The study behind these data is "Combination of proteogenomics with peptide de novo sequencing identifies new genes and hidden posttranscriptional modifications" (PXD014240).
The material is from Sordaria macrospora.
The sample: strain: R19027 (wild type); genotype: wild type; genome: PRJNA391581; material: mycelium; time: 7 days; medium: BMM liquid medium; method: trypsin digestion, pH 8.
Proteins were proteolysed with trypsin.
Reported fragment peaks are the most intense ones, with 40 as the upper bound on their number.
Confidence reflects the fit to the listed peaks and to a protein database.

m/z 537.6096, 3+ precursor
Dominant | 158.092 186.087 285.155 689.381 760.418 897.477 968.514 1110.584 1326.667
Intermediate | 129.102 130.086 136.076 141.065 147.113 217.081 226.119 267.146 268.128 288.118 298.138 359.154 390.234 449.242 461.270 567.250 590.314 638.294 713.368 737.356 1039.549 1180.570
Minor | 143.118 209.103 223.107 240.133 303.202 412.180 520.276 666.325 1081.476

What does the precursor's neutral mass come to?
(m/z − 1.00728) × 3 = 1609.807 Da.

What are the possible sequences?
NAVSEAAAHAVEASGVK
Conf.: high
Close rivals: none close

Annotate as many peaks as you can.
129.102 y1-H2O; 130.086 y1-NH3; 147.113 y1; 158.092 a2; 186.087 b2; 209.103 internal AH; 217.081 internal SE; 267.146 b3-H2O; 268.128 b3-NH3; 285.155 b3; 288.118 internal SEA; 303.202 y3; 359.154 internal SEAA; 390.234 y4; 449.242 y9²⁺; 461.270 y5; 520.276 y11²⁺; 590.314 y6; 689.381 y7; 713.368 y15²⁺; 760.418 y8; 897.477 y9; 968.514 y10; 1039.549 y11; 1110.584 y12; 1326.667 y14

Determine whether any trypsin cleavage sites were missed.
The peptide contains none.